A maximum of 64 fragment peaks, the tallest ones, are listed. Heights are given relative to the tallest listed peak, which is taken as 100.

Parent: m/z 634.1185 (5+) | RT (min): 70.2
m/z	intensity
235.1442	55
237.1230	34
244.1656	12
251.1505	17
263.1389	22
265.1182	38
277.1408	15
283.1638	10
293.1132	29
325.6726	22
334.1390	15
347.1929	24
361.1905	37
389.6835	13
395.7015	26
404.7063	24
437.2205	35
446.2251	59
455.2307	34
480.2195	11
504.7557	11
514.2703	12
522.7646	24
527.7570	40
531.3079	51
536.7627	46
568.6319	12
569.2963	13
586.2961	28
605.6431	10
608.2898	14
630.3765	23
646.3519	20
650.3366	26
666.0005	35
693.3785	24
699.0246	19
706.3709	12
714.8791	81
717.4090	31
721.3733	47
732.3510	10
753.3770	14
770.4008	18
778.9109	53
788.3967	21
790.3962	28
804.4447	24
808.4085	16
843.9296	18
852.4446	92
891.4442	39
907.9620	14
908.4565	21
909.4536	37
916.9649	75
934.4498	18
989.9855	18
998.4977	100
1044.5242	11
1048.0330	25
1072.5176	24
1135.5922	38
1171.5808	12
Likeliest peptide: LHRDAGASTYVYEFQHRPSFSSVMRPK (99%)
Modified residues: none
Calculated monoisotopic mass: 3165.5567 Da
Precursor mass error: -0.2 ppm
Intensity explained: 87%
Backbone bonds with an ion: 18 of 26
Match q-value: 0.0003
From protein: Carboxylic ester hydrolase (LOC100050685, A0A9L0SFT5)
Residues: 422-448
Taxon: Equus caballus
Measured neutral mass: 3165.556 Da
Residues the ladder does not order: L1-H2, R3-G6, P18-F20, M24-R25, P26-K27
Annotation: 244.1656 y2; 531.3079 y4; 630.3765 y5; 717.4090 y6; 804.4447 y7; 1135.5922 y10; 646.3519 y11^2; 714.8791 y12^2; 778.9109 y13^2; 852.4446 y14^2; 568.6319 y14^3; 916.9649 y15^2; 998.4977 y16^2; 666.0005 y16^3; 1048.0330 y17^2; 699.0246 y17^3; 753.3770 y18^3; 251.1505 b2; 650.3366 b6; 325.6726 b6^2; 721.3733 b7; 361.1905 b7^2; 808.4085 b8; 404.7063 b8^2; 909.4536 b9; 455.2307 b9^2; 1072.5176 b10; 536.7627 b10^2; 1171.5808 b11; 586.2961 b11^2; 732.3510 b13^2; 706.3709 y12-NH3^2; 770.4008 y13-NH3^2; 843.9296 y14-NH3^2; 907.9620 y15-H2O^2; 908.4565 y15-NH3^2; 989.9855 y16-NH3^2; 790.3962 b8-H2O; 395.7015 b8-H2O^2; 891.4442 b9-H2O; 446.2251 b9-H2O^2; 527.7570 b10-H2O^2; 693.3785 a7; 1044.5242 a10; 235.1442 internal YV-CO; 237.1230 internal TY-CO; 263.1389 internal YV; 265.1182 internal TY; 293.1132 internal YE; 569.2963 internal FQHR

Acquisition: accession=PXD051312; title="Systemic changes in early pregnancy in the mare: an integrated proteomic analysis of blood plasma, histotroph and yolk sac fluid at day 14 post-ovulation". The sample derives from Equus caballus. Peptides were generated by digestion with trypsin. Peptide fragmentation: HCD.